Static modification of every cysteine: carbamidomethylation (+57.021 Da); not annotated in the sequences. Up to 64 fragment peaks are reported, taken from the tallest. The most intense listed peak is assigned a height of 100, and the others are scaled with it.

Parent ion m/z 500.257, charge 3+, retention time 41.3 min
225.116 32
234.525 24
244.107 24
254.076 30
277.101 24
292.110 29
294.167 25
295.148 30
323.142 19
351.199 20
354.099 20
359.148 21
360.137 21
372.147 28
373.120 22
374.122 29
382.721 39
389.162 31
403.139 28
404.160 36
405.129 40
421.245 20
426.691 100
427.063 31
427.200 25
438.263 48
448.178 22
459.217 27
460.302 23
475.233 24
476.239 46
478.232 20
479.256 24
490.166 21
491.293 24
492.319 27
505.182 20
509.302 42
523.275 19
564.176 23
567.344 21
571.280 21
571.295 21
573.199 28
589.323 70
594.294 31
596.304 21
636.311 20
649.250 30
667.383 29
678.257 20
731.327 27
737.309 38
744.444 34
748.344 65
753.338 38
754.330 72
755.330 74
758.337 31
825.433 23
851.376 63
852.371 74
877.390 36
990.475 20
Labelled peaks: 475.233 -> y_3 +YHR | 748.344 -> y_5 +CL | 877.390 -> y_6 +E | 990.475 -> y_7 +L | 438.263 -> b_4 | 509.302 -> b_5 +A | 295.148 -> y_2-NH3 | 571.295 -> y_4-NH3 | 731.327 -> y_5-NH3 | 636.311 -> y_10-NH3 2+ | 421.245 -> b_4-NH3 | 491.293 -> b_5-H2O
Leading candidate: PLQVALECLYHR (prob. 70%)
Measured neutral mass: 1497.749 Da

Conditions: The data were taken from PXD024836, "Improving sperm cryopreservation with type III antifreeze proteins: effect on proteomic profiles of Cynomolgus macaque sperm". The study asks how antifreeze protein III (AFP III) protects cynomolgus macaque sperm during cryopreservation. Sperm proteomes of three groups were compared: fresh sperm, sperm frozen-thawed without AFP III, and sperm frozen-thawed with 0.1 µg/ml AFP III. Recorded for this sample: organism: Macaca fascicularis; material: sperm. Proteins were proteolysed with trypsin. Instrument of acquisition: timsTOF Pro.